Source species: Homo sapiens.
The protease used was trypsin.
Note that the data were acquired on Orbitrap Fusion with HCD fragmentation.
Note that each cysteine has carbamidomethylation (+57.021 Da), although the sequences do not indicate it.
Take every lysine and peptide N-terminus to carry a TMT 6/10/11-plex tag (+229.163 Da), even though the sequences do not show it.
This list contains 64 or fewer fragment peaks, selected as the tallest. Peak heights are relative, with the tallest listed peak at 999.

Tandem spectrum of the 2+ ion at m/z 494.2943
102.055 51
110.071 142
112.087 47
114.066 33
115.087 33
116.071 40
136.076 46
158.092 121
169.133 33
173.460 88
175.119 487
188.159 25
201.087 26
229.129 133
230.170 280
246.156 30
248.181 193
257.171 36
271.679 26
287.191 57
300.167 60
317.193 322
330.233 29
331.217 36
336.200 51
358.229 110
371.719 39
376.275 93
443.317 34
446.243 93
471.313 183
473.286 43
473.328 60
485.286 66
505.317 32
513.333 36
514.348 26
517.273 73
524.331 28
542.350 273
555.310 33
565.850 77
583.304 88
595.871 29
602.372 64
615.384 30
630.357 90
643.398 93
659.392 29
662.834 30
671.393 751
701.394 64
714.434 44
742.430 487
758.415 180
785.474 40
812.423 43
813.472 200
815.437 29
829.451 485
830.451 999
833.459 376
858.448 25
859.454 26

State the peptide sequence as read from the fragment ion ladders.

The precursor has m/z 494.2943 and charge 2+, which gives a neutral mass of 986.574 Da.

y ions, from the C-terminus, starting at water plus a proton (19.018):
y1 175.119: +156.101 = R
y2 246.156: +71.037 = A
y3 317.193: +71.037 = A
y5 517.273: +200.080 = possibly A + E (order not shown)
y6 630.357: +113.084 = L/I
y7 701.394: +71.037 = A
Step from the last y ion to MH+: 286.19 = G with the terminal +229.16

b series from the N-terminal end, starting value H+ (1.007):
b1 287.191: +286.184 = G with the terminal +229.16
b2 358.229: +71.038 = A
b3 471.313: +113.084 = L/I
b4 542.350: +71.037 = A
b5 671.393: +129.043 = E
b6 742.430: +71.037 = A
b7 813.472: +71.042 = A
Gap from the last b ion to MH+ - H2O: 156.10 = R

The match is GALAEAAR (calculated mass 986.571 Da). Caveat: nothing in these steps tells L from I.

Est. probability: 99%
Annotated peaks: imm(E) = 102.06 | imm(R-NH3) = 112.09 | y1-NH3+ = 158.09 | y1+ = 175.12 | internal AE = 201.09 | y2-NH3+ = 229.13 | tag ion = 230.17 | y2+ = 246.16 | b1+ = 287.19 | y3-NH3+ = 300.17 | y3+ = 317.19 | a2+ = 330.23 | b2+ = 358.23 | a3+ = 443.32 | b3+ = 471.31 | precursor-H2O++ = 485.29 | y5+ = 517.27 | b4+ = 542.35 | y6+ = 630.36 | a5+ = 643.40 | b5+ = 671.39 | y7+ = 701.39 | a6+ = 714.43 | b6+ = 742.43 | a7+ = 785.47 | b7+ = 813.47